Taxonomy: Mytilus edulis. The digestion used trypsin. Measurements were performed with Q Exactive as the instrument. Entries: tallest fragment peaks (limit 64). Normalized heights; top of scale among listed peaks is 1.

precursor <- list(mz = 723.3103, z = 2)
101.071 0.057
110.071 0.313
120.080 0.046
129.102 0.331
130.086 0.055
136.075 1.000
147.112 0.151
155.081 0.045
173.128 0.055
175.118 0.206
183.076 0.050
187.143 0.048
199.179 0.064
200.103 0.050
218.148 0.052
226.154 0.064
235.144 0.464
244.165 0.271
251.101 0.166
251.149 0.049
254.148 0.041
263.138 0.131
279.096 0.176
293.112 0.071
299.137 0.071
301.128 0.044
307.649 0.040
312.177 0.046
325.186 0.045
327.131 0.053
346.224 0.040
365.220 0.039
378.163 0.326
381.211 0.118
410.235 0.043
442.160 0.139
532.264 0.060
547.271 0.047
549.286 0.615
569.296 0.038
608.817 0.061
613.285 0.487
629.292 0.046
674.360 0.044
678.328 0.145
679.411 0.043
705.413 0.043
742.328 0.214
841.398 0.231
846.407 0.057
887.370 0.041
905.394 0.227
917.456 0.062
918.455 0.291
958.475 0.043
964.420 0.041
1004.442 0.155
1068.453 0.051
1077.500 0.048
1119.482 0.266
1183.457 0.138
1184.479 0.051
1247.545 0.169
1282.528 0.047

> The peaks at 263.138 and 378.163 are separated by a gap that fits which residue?
The spacing comes out at 115.025. That corresponds to aspartate (D), residue mass 115.027.

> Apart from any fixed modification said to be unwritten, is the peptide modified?
Yes. To report: oxidation on M9.

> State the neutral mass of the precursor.
Result 1444.606 Da; calc: (m/z − 1.00728) × 2.

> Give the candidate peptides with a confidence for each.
{"VYDYYEPGM(ox)HR": 0.99}

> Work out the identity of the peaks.
ion	m/z
y1	175.118
y2	312.177
y5	613.285
y6	742.328
y7	905.394
y8	1068.453
b2	263.138
b3	378.163
y5-CH4SO	549.286
y6-CH4SO	678.328
y7-CH4SO	841.398
y9-CH4SO	1119.482
a2	235.144
int PG	155.081
int YD-CO	251.101
int YD	279.096
int YE	293.112
int YY-CO	299.137
int YY	327.131
int YDY	442.160
H immonium	110.071
Y immonium	136.075

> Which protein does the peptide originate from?
CD109 (MEDL_2887, A0A8S3PUP2), residues 1490 to 1500.

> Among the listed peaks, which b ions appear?
b2 and b3.